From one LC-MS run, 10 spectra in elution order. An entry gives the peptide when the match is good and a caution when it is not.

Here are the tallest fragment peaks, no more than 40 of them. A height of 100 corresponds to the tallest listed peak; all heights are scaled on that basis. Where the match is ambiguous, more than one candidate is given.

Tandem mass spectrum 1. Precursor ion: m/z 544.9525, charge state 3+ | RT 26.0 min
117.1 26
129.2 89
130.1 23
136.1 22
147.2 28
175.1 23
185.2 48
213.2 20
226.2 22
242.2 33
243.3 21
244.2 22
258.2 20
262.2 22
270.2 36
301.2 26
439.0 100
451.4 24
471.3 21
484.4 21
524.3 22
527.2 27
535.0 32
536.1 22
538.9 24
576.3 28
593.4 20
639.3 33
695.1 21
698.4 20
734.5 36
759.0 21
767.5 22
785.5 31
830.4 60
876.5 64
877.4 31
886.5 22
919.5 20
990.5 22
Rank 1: DKNILEGQSAWKDK picked at isotope +1 (confidence 99%)
Modified residues: none
Formula: C71H114N20O24
Calculated mass: 1630.8315 Da
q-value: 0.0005
Taxon: Exaiptasia diaphana
Observed mass: 1631.836 Da (M+1 peak)
Residues the ladder does not order: N3-I4, L5-E6, G7-Q8, S9-A10, W11-K12
Fragment ions: 129.2 is y1-H2O | 147.2 is y1 | 226.2 is b2-H2O | 244.2 is b2 | 262.2 is y2 | 451.4 is y8-H2O++ | 471.3 is b4 | 484.4 is b9-H2O++ | 538.9 is prec-H2O+++ | 576.3 is y4 | 695.1 is y12++ | 734.5 is y6 | 759.0 is y13++ | 919.5 is y8

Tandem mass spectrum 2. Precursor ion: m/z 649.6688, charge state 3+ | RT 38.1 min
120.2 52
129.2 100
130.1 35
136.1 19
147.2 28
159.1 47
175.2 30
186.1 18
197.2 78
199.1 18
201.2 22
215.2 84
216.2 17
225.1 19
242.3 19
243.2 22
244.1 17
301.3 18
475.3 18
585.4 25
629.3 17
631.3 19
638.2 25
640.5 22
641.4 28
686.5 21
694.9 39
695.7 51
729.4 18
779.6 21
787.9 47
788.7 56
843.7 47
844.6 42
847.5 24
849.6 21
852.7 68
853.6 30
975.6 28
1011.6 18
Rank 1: EIEWDNALKENESLKK picked at isotope +1 (confidence 99%)
Modified residues: none
Formula: C85H136N22O30
Calculated mass: 1944.9793 Da
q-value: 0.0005
Taxon: Exaiptasia diaphana
Observed mass: 1945.985 Da (M+1 peak)
Residues the ladder does not order: E1-I2, D5-L8, E10-E12, S13-K15
Fragment ions: 129.2 is y1-H2O | 147.2 is y1 | 159.1 is imm. W | 215.2 is a2 | 225.1 is b2-H2O | 243.2 is b2 | 475.3 is y4 | 694.9 is y12++ | 787.9 is y13++ | 847.5 is y7 | 852.7 is y14++ | 975.6 is y8

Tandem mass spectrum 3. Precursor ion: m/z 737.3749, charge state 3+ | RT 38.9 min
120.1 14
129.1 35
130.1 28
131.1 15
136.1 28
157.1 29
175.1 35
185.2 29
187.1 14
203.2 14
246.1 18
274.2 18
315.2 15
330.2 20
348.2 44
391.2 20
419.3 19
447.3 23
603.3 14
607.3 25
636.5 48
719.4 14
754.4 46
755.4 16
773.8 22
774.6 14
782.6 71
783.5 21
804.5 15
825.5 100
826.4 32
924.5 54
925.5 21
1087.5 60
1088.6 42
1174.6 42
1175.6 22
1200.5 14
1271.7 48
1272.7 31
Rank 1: [Carbamidomethyl]-EGEDASVLHKMSPEELLLR (confidence 30%)
Observed mass: 2209.103 Da
Fragment ions: 157.1 is y1-H2O | 175.1 is y1 | 187.1 is b1 | 782.6 is y13++ | 1087.5 is y9 | 1088.6 is y9 13C

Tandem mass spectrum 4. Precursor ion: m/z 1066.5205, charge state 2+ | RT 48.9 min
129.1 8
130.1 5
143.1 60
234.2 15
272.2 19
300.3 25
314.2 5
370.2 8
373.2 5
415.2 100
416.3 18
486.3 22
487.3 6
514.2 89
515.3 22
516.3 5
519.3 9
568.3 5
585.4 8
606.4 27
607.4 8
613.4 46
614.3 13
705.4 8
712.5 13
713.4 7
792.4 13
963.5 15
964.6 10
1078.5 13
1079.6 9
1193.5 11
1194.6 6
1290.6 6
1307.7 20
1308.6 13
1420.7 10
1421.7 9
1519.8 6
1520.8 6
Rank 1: [Carbamidomethyl]-IEDVVVINDDGNSVSGEVSK (confidence 70%)
Observed mass: 2131.026 Da
Fragment ions: 129.1 is y1-H2O | 143.1 is a1 | 234.2 is y2 | 272.2 is a2 | 300.3 is b2 | 415.2 is b3 | 416.3 is b3 13C | 486.3 is a4 | 514.2 is b4 | 515.3 is b4 13C | 519.3 is y5 | 585.4 is a5 | 606.4 is y6 | 607.4 is y6 13C | 613.4 is b5 | 614.3 is b5 13C | 705.4 is y7 | 712.5 is b6 | 713.4 is b6 13C | 792.4 is y8 | 963.5 is y10 | 964.6 is y10 13C | 1078.5 is y11 | 1079.6 is y11 13C | 1193.5 is y12 | 1194.6 is y12 13C | 1290.6 is y13-NH3 | 1307.7 is y13 | 1308.6 is y13 13C | 1420.7 is y14 | 1421.7 is y14 13C | 1519.8 is y15 | 1520.8 is y15 13C

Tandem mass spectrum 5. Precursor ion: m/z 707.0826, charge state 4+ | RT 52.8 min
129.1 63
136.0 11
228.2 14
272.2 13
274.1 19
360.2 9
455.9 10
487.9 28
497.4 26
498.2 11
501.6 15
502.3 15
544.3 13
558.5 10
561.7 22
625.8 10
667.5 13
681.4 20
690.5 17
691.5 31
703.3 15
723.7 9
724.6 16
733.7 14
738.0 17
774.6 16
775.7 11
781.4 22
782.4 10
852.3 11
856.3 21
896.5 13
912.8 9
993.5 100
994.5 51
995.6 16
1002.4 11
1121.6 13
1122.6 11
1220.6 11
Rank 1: C[Pyro-carbamidomethyl]KDDEM[Oxidation]SHLYTLIVKPDNTYEVR (confidence 70%)
Observed mass: 2824.301 Da
Fragment ions: 136.0 is imm. Y | 272.2 is b2 | 274.1 is y2 | 497.4 is y8++ | 558.5 is b9++ | 667.5 is y11++ or y5 | 681.4 is b11-H2O++ | 690.5 is b11++ | 738.0 is b12-H2O++ | 774.6 is y13++ | 781.4 is y6 | 782.4 is y6 13C | 856.3 is y14++ | 896.5 is y7 | 912.8 is y15++ | 993.5 is y8 | 994.5 is y8 13C | 1002.4 is b8 | 1121.6 is y9 | 1122.6 is y9 13C | 1220.6 is y10

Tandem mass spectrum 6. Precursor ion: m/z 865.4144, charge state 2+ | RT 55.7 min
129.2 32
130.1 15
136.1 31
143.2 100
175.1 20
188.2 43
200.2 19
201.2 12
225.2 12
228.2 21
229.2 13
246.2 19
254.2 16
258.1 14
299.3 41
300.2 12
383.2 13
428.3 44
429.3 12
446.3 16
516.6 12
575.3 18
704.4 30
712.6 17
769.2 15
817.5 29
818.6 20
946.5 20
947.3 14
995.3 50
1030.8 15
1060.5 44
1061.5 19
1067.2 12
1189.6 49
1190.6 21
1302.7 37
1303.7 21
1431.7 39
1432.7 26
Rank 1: [Carbamidomethyl]-LQELENELEEAEAR (confidence 70%)
Observed mass: 1728.814 Da
Fragment ions: 143.2 is a1 | 175.1 is y1 | 228.2 is y2-H2O | 246.2 is y2 | 299.3 is b2 | 428.3 is b3 | 446.3 is y4 | 575.3 is y5 | 704.4 is y6 | 817.5 is y7 | 818.6 is y7 13C | 946.5 is y8 | 1060.5 is y9 | 1061.5 is y9 13C | 1189.6 is y10 | 1190.6 is y10 13C | 1302.7 is y11 | 1303.7 is y11 13C | 1431.7 is y12 | 1432.7 is y12 13C

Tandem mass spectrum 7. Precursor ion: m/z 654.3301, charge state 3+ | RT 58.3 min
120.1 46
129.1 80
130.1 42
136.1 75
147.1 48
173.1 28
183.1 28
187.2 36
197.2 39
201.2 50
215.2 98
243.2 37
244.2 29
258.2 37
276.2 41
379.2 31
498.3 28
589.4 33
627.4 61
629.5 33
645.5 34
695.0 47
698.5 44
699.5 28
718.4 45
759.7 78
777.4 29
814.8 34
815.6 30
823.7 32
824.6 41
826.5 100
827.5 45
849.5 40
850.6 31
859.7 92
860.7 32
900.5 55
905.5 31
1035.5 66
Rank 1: VRELEAQVDAMEAELEK picked at isotope +1 (confidence 99%)
Modified residues: none
Formula: C82H138N22O31S
Calculated mass: 1958.9619 Da
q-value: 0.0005
Taxon: Exaiptasia diaphana
Observed mass: 1959.968 Da (M+1 peak)
Residues the ladder does not order: V1-L4, D9-A10, A13-L15
Fragment ions: 147.1 is y1 | 276.2 is y2 | 498.3 is b4 | 589.4 is y5 | 627.4 is b5 | 698.5 is b6 | 718.4 is y6 | 777.4 is b14-H2O++ | 826.5 is b7 | 827.5 is b7 13C | 849.5 is y7 | 1035.5 is y9

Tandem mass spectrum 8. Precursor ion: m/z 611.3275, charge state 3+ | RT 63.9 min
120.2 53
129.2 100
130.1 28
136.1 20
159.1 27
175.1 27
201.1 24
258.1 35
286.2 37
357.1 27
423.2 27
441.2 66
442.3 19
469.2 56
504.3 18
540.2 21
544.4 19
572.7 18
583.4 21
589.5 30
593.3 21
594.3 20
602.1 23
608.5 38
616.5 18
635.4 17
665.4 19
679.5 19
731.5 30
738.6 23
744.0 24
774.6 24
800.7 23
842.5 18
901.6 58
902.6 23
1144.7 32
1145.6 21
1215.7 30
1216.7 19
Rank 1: [Carbamidomethyl]-VEAFIAGWGLDEALKR (confidence 55%) or VE[Carbamidomethyl]AFIAGWGLDEALKR (confidence 15%)
Observed mass: 1830.961 Da
Fragment ions, taking the likeliest candidate: 120.2 is imm. F | 129.2 is a1 | 159.1 is imm. W | 175.1 is y1 | 258.1 is a2 | 286.2 is b2 | 357.1 is b3 | 504.3 is b4 | 544.4 is y9++ | 572.7 is y10++ | 608.5 is y11++ | 616.5 is y5 | 731.5 is y6 | 738.6 is y13++ | 901.6 is y8 | 902.6 is y8 13C | 1144.7 is y10 | 1145.6 is y10 13C | 1215.7 is y11

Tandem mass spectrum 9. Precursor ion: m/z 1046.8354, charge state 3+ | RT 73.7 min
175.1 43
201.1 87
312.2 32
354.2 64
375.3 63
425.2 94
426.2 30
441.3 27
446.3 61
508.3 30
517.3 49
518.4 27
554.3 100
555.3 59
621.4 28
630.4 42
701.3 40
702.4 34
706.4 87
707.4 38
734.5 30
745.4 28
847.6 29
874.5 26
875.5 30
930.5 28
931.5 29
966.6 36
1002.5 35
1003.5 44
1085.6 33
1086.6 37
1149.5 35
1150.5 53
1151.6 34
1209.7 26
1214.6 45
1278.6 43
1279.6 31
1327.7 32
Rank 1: unidentified
Observed mass: 3137.484 Da

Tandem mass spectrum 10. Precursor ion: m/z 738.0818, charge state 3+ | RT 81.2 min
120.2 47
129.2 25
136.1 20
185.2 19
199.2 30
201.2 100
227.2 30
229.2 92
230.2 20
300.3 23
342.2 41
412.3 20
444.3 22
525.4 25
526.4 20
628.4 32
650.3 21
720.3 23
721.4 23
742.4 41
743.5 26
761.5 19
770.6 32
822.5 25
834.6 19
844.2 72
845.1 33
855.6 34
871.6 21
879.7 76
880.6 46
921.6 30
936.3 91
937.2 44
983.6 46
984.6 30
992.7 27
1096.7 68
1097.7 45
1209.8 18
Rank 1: DLILAFN[Deamidated]NTILQINPLKDR (confidence 50%) or DLILAFNN[Deamidated]TILQINPLKDR (confidence 40%) or DLILAFNNTILQ[Deamidated]INPLKDR (confidence 5%)
Observed mass: 2211.224 Da
Fragment ions, taking the likeliest candidate: 120.2 is imm. F | 201.2 is a2 | 229.2 is b2 | 342.2 is b3 | 628.4 is y5 | 742.4 is y6 | 761.5 is y13-H2O++ | 770.6 is y13++ | 844.2 is y14++ | 855.6 is y7 | 879.7 is y15++ | 936.3 is y16++ | 983.6 is y8 | 984.6 is y8 13C | 992.7 is y17++ | 1096.7 is y9 | 1097.7 is y9 13C | 1209.8 is y10

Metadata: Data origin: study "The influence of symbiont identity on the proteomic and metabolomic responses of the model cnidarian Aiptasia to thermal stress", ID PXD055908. Species of origin: Exaiptasia diaphana. Sample details: material: host tissue fraction (symbionts removed). Proteolytic enzyme: trypsin. Peptides were fragmented with HCD and the spectra were recorded on Orbitrap Fusion Lumos. Low-resolution MS/MS; allow 0.5 m/z on fragment masses.